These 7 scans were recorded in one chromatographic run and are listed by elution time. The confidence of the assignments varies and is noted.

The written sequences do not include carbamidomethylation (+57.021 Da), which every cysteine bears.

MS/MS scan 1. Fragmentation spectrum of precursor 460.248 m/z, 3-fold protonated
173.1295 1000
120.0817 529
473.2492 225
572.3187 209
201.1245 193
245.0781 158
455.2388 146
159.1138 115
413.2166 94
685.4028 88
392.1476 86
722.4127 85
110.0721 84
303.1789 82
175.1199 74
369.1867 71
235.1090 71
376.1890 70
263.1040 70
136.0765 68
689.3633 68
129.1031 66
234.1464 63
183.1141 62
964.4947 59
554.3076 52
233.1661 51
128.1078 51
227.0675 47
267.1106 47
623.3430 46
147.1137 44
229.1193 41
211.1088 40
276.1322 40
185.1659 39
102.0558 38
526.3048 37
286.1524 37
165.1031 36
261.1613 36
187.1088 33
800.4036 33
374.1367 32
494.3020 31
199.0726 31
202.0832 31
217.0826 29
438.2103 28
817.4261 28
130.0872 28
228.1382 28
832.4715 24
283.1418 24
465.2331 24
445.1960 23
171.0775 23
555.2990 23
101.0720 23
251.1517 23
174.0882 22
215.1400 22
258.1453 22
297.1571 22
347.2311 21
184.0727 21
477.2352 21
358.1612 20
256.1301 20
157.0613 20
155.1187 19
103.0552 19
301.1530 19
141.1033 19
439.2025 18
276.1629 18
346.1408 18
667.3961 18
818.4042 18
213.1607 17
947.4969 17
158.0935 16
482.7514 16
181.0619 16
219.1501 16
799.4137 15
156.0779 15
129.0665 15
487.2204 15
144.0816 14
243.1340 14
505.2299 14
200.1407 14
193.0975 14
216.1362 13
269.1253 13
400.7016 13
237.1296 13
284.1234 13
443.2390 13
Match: LNSVFQYLHEK at M+1 (0.95)
Monoisotopic mass: 1376.7089 Da
Precursor neutral mass: 1377.722 Da (M+1 peak)
Residues the ladder does not order: L1-N2, S3-V4, H9-E10
Identified fragments: 101.07 [Q immonium], 102.06 [E immonium], 110.07 [H immonium], 120.08 [F immonium], 129.10 [y1-H2O], 130.09 [y1-NH3], 136.08 [Y immonium], 147.11 [y1], 200.14 [a2], 211.11 [b2-NH3], 228.14 [b2], 258.15 [y2-H2O], 283.14 [int NSV-H2O], 297.16 [b3-H2O], 301.15 [int NSV], 400.70 [y6-NH3++], 413.22 [y3], 439.20 [int FQY], 482.75 [y7++], 526.30 [y4], 689.36 [b6], 799.41 [y6-H2O], 800.40 [y6-NH3], 817.43 [y6], 947.50 [b8-H2O], 964.49 [y7]

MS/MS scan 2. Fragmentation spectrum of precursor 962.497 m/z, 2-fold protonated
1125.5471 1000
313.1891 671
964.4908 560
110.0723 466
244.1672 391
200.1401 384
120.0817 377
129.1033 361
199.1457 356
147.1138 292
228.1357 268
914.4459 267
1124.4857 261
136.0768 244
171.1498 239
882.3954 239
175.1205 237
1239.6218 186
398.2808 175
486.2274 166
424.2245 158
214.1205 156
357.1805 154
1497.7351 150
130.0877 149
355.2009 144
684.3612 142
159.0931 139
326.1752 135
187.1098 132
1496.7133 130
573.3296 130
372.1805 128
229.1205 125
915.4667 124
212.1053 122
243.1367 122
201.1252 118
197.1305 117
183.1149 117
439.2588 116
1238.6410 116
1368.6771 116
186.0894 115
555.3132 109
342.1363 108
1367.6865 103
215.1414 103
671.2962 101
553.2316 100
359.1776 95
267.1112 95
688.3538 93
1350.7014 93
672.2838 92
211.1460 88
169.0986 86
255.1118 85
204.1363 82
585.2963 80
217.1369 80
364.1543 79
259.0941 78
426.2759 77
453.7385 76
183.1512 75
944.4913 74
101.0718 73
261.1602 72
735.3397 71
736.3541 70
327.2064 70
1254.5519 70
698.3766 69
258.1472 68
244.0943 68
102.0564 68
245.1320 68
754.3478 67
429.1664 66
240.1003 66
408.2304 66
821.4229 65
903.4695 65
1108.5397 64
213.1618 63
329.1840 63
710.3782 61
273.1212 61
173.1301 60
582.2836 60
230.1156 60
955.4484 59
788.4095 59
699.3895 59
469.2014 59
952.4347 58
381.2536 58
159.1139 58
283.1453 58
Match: VVNIEELPNPEDSIEPK at M+2 (0.99)
Monoisotopic mass: 1920.9680 Da
Precursor neutral mass: 1922.979 Da (M+2 peak)
Residues the ladder does not order: P8-N9, P10-E11, S13-E15
Identified fragments: 102.06 [E immonium], 129.10 [y1-H2O], 130.09 [y1-NH3], 147.11 [y1], 171.15 [a2], 199.15 [b2], 244.17 [y2], 313.19 [b3], 327.21 [int VNI], 355.20 [y3-H2O], 357.18 [int NIE], 372.18 [int IEE], 398.28 [a4], 426.28 [b4], 429.17 [int PEDS], 553.23 [int PNPED], 555.31 [b5], 573.33 [y5], 671.30 [int PEDSIE], 684.36 [b6], 688.35 [y6], 914.45 [y8], 1108.54 [y10-NH3], 1125.55 [y10], 1238.64 [y11], 1367.69 [y12], 1496.71 [y13]

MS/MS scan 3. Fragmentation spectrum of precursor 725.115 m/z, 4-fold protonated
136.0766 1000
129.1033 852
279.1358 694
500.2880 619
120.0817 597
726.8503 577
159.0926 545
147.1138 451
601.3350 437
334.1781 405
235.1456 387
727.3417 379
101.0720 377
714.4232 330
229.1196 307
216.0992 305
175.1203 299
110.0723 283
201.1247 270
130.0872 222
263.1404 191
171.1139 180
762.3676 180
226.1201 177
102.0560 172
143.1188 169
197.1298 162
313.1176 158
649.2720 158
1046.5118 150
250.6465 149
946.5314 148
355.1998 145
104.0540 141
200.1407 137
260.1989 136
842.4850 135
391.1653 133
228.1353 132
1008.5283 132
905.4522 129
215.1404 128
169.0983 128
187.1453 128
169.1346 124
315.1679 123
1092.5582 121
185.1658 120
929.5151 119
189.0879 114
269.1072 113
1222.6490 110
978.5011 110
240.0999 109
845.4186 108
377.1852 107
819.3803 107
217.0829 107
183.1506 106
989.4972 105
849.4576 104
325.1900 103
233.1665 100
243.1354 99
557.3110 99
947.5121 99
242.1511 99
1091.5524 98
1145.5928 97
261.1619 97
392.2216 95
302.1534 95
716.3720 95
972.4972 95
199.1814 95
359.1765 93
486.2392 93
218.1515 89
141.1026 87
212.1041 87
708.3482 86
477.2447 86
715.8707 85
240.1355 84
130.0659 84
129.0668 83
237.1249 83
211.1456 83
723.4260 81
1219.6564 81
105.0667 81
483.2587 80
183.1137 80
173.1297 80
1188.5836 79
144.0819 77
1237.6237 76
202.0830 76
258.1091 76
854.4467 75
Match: VYNSFKPMNLEEQGIDTSQLTPVER at M+2 (0.90)
Monoisotopic mass: 2894.4120 Da
Precursor neutral mass: 2896.431 Da (M+2 peak)
Residues the ladder does not order: V1-Y2, S4-E12, Q13-G14, D16-T17, P22-E24
Identified fragments: 101.07 [Q immonium], 102.06 [E immonium], 104.05 [M immonium], 120.08 [F immonium], 136.08 [Y immonium], 175.12 [y1], 235.15 [a2], 250.65 [y4++], 263.14 [b2], 359.18 [b3-H2O], 377.19 [b3], 483.26 [y4-NH3], 500.29 [y4], 601.34 [y5], 714.42 [y6], 726.85 [b12++], 819.38 [b14++], 842.49 [y7], 929.52 [y8], 1145.59 [y10]

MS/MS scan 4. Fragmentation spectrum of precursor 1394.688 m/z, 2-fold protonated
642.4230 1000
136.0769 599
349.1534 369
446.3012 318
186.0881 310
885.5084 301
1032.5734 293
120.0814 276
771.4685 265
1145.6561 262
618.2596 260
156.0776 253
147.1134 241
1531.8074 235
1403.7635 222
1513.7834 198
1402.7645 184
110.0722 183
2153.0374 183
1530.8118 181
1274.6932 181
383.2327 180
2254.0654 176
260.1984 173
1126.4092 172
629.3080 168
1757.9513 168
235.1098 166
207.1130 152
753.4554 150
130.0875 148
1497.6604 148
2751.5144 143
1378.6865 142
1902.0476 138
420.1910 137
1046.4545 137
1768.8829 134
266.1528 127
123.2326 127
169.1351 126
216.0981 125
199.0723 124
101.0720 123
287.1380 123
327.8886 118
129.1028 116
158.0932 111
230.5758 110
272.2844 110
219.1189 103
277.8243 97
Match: YANANTYSEEIQQELFNEPVSVIK at M+2 (0.85); alternatively YANAN[Deamidated]TYSEEIQQELFNEPVSVIK at M+1 (0.10)
The extra dalton could be deamidation or an isotope peak.
Monoisotopic mass: 2785.3447 Da
Precursor neutral mass: 2787.361 Da (M+2 peak)
Residues the ladder does not order: Y1-A2, N5-I11, P19-V20, S21-V22
Identified fragments, taking the likeliest candidate: 101.07 [Q immonium], 120.08 [F immonium], 129.10 [y1-H2O], 130.09 [y1-NH3], 136.08 [Y immonium], 147.11 [y1], 158.09 [int AN-CO], 186.09 [int AN], 207.11 [a2], 216.10 [int NT], 235.11 [b2], 260.20 [y2], 287.14 [int ANT], 349.15 [b3], 383.23 [int PVSV], 420.19 [b4], 446.30 [y4], 618.26 [b6-NH3], 642.42 [y6], 753.46 [y7-H2O], 771.47 [y7], 885.51 [y8], 1032.57 [y9], 1145.66 [y10], 1274.69 [y11], 1402.76 [y12], 1403.76 [y12 13C], 1513.78 [y13-NH3], 1530.81 [y13], 1531.81 [y13 13C]

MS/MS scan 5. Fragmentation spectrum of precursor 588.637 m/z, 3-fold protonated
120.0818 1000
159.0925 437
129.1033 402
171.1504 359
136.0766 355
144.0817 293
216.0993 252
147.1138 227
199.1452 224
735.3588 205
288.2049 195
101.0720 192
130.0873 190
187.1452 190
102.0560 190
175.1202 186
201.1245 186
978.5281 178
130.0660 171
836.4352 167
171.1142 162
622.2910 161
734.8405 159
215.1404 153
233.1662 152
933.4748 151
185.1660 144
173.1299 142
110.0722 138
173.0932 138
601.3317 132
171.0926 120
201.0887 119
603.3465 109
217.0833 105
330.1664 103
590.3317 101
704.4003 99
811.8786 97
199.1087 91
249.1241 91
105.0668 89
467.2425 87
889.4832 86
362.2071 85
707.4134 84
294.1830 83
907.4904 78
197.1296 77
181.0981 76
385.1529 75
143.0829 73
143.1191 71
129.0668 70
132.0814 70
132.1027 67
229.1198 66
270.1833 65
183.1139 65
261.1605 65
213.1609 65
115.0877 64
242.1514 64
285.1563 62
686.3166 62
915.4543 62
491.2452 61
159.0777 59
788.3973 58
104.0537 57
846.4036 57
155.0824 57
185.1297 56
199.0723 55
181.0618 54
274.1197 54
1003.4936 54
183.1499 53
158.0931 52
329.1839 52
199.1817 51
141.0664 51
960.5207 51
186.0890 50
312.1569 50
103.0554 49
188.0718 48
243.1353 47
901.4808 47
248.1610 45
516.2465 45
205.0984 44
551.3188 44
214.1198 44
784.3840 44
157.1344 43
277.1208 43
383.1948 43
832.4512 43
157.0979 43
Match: AEWSELIPTIMENTK at M+2 (0.95)
Monoisotopic mass: 1760.8655 Da
Precursor neutral mass: 1762.889 Da (M+2 peak)
Residues the ladder does not order: A1-E2, W3-I7, T9-I10
Identified fragments: 102.06 [E immonium], 104.05 [M immonium], 129.10 [y1-H2O], 130.09 [y1-NH3], 147.11 [y1], 159.09 [W immonium], 173.09 [a2], 201.09 [b2], 248.16 [y2], 362.21 [y3], 467.24 [y8++], 491.25 [y4], 622.29 [y5], 836.44 [y7], 915.45 [y8-H2O], 933.47 [y8]

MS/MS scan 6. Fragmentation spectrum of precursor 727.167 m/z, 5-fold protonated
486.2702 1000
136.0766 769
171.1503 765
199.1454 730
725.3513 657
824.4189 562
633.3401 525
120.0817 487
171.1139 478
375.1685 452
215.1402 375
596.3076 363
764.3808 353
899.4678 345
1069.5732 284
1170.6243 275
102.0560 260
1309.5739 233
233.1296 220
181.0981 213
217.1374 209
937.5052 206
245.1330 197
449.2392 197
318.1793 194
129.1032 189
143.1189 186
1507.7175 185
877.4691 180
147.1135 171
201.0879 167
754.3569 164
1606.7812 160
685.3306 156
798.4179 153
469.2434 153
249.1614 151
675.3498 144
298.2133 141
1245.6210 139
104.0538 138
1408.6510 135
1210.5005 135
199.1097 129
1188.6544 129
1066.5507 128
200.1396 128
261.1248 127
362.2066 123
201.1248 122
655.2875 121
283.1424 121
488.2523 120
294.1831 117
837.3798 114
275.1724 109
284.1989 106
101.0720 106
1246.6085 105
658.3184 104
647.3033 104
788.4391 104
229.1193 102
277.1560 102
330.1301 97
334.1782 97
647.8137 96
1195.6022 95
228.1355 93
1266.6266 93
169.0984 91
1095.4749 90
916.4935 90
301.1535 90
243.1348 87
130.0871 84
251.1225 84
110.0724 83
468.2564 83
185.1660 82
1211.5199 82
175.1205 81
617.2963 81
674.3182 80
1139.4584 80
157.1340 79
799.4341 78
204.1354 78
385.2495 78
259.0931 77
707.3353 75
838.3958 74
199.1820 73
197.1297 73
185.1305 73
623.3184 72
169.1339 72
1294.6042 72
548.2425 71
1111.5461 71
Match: VVVADIDHTNNDVDVPYNIEGYPTLLMFPANGK at M+1 (0.85)
Monoisotopic mass: 3629.7712 Da
Precursor neutral mass: 3630.799 Da (M+1 peak)
Residues the ladder does not order: A4-D14, P16-Y22, P23-L25, P29-A30
Identified fragments: 102.06 [E immonium], 104.05 [M immonium], 110.07 [H immonium], 120.08 [F immonium], 129.10 [y1-H2O], 130.09 [y1-NH3], 136.08 [Y immonium], 147.11 [y1], 171.15 [a2], 199.15 [b2], 204.14 [y2], 283.14 [int PAN], 298.21 [b3], 301.15 [y3-NH3], 318.18 [y3], 330.13 [int DVD], 375.17 [int PYN], 469.24 [y5-NH3], 486.27 [y5], 488.25 [int PYNI], 617.30 [int PYNIE], 633.34 [y6], 674.32 [int PYNIEG], 754.36 [b14++], 764.38 [y7], 877.47 [y8], 1111.55 [y20-NH3++], 1188.65 [y11], 1507.72 [b14], 1606.78 [b15]

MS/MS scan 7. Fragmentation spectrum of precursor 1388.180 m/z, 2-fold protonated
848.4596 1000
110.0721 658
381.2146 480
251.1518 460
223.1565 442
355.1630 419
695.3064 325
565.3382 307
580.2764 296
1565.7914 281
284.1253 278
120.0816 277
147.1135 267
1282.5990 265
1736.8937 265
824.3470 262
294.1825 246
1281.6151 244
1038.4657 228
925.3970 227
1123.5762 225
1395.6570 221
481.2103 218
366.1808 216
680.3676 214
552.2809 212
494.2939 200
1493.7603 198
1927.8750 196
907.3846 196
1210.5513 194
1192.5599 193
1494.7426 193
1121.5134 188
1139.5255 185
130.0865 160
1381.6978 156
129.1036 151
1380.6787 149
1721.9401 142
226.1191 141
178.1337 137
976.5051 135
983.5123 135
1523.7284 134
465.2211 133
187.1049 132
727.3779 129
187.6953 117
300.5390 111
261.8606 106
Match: HLDDVDETLTAALEQFQPADAISFK at M+1 (0.70); alternatively HLDDVDETLTAALEQ[Deamidated]FQPADAISFK (0.30)
The extra dalton could be deamidation or an isotope peak.
Precursor neutral mass: 2774.345 Da (M+1 peak)
Identified fragments, taking the likeliest candidate: 110.07 [H immonium], 120.08 [F immonium], 129.10 [y1-H2O], 130.09 [y1-NH3], 147.11 [y1], 223.16 [a2], 226.12 [int QP], 251.15 [b2], 284.13 [int PAD], 294.18 [y2], 355.16 [int PADA], 366.18 [b3], 381.21 [y3], 481.21 [b4], 494.29 [y4], 552.28 [a5], 565.34 [y5], 580.28 [b5], 680.37 [y6], 695.31 [b6], 824.35 [b7], 848.46 [y8], 907.38 [b8-H2O], 925.40 [b8], 976.51 [y9], 1038.47 [b9], 1121.51 [b10-H2O], 1123.58 [y10], 1139.53 [b10], 1192.56 [b11-H2O], 1210.55 [b11], 1281.62 [b12], 1380.68 [y12], 1493.76 [y13], 1523.73 [b14], 1736.89 [y16]

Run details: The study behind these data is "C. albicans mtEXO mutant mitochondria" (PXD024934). Sample origin: Candida albicans. Experimental condition: material: isolated mitochondria; extract: FASP trypsin digest. Peptides were generated by digestion with trypsin. These are HCD spectra acquired on LTQ Orbitrap Elite.